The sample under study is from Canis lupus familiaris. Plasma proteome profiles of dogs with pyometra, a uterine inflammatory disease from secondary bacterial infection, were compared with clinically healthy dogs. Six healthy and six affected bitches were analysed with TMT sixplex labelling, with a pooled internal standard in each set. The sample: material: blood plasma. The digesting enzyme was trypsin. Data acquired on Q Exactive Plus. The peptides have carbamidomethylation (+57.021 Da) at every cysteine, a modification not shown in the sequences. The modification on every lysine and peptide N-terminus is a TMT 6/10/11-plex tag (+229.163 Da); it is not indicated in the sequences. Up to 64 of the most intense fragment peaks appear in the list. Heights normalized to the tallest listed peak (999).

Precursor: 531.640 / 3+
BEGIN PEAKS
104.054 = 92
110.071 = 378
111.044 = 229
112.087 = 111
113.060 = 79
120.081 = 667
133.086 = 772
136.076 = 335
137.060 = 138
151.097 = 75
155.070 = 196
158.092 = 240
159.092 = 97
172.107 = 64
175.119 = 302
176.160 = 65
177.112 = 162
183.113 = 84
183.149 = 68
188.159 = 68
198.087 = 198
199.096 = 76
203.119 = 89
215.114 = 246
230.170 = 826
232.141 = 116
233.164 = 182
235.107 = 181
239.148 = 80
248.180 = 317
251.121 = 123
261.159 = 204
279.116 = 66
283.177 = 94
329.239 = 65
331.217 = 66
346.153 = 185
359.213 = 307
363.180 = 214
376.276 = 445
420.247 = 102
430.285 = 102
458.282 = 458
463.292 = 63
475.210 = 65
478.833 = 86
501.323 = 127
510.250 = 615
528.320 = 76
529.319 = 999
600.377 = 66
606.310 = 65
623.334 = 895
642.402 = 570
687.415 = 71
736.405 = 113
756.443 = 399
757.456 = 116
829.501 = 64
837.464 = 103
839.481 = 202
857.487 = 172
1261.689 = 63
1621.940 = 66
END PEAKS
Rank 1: EVALNTIIFMGR - 99%
Mods: only the fixed ones | Chemical formula: C69[13C]4H122N17[15N]O19S | Monoisotopic mass: 1591.8959 Da | Bonds covered: 11 of 11 | Measured neutral mass: 1591.898 Da | Order taken from the database: none
Peak identities: 104.054 [Imm-M]; 112.087 [Imm-R-17]; 120.081 [Imm-F]; 158.092 [y1-17]; 175.119 [y1]; 215.114 [y2-17]; 230.170 [intact tag]; 232.141 [y2]; 233.164 [int(IF-28)]; 251.121 [int(FM-28)]; 261.159 [int(IF)]; 279.116 [int(FM)]; 331.217 [a1]; 346.153 [y3-17]; 359.213 [b1]; 363.180 [y3]; 430.285 [a2]; 458.282 [b2]; 501.323 [a3]; 510.250 [y4]; 529.319 [b3]; 606.310 [y5-17]; 623.334 [y5]; 642.402 [b4]; 756.443 [b5]; 829.501 [a6]; 837.464 [y7]; 839.481 [b6-18]; 857.487 [b6]